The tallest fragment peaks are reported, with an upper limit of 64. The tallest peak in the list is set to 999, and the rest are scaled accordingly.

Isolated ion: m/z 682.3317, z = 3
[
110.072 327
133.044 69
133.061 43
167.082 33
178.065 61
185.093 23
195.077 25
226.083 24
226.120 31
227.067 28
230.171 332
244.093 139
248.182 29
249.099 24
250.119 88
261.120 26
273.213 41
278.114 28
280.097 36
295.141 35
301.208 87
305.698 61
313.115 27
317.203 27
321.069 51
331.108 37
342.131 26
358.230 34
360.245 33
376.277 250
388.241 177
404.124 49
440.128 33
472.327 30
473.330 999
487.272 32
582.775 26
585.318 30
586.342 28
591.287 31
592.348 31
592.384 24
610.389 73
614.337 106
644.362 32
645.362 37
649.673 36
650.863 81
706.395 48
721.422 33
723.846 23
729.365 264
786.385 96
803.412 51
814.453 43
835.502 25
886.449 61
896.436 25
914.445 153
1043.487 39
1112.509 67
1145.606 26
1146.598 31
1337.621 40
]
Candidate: [TMT6plex]-ASPEDGQES[Phospho]PQHPK[TMT6plex]
Match probability: 99%
PTMs: a TMT 6/10/11-plex tag on the N-terminus, phosphorylation on S9 and a TMT 6/10/11-plex tag on K14; Chemical formula: C78[13C]8H136N21[15N]2O32P; Calculated monoisotopic mass: 2043.9668 Da; Precursor error: +3.1 ppm; Share of listed intensity explained: 70%; Bond coverage: 11 of 13; Measured neutral mass: 2043.973 Da; Order not shown by the fragments: P3-E4, P10-Q11
Annotated peaks: 110.07 -> imm. H | 167.08 -> int(SP-H2O) | 185.09 -> int(SP) | 226.12 -> int(PQ) | 230.17 -> tag ion | 273.21 -> a1 | 301.21 -> b1 | 305.70 -> y3++ | 342.13 -> int(PED) | 360.25 -> a2 | 376.28 -> y1 | 388.24 -> b2 | 473.33 -> y2 | 586.34 -> a4 | 592.38 -> y3-H2O | 610.39 -> y3 | 614.34 -> b4 | 649.67 -> precursor-H3PO4+++ | 721.42 -> y4-NH3 | 729.37 -> b5 | 786.39 -> b6 | 835.50 -> y5 | 886.45 -> a7 | 896.44 -> b7-H2O | 914.45 -> b7 | 1043.49 -> b8 | 1112.51 -> b9-H3PO4 | 1337.62 -> b11-H3PO4

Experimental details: The sample under study is from Mus musculus. Sample details: strain: C57BL/6J; material: pancreatic islets.